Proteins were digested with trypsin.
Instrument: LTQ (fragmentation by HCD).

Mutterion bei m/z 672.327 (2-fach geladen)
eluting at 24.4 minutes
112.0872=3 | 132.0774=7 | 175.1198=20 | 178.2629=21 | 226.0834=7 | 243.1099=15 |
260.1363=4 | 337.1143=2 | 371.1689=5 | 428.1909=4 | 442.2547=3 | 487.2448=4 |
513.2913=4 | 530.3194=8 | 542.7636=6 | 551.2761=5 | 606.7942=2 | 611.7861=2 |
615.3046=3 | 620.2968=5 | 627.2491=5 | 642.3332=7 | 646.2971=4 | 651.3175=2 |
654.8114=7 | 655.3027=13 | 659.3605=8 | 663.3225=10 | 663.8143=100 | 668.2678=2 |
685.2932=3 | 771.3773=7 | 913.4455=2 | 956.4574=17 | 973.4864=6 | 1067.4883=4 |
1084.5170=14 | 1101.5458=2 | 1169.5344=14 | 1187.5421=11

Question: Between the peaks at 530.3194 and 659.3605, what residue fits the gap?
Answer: Peak-to-peak difference 129.0411; matches glutamate (E), residue mass 129.0426.

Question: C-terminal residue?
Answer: Arginine, i.e. R.

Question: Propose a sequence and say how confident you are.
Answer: {"NQQGQEEAQRR": "99%"}

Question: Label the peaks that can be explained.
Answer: y1 175.1198; y4 530.3194; y5 659.3605; y8 973.4864; y8(2+) 487.2448; y9 1101.5458; y9(2+) 551.2761; y10(2+) 615.3046; b2 243.1099; b3 371.1689; b4 428.1909; b6 685.2932; b10 1169.5344; y3-17 442.2547; y4-17 513.2913; y5-17 642.3332; y6-17 771.3773; y8-17 956.4574; y9-17 1084.5170; y9-17(2+) 542.7636; y10-17(2+) 606.7942; b2-17 226.0834; b6-17 668.2678; precursor-18(2+) 663.3225; precursor-17(2+) 663.8143; immonium R-17 112.0872

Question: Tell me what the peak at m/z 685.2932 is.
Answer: The peak at m/z 685.2932 comes from b6, that is, the first 6 residues (NQQGQE), charge 1+.

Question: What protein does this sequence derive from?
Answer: Hypothetical conserved protein (RHE_CH02340, Q2K7R6), residues 54 to 64.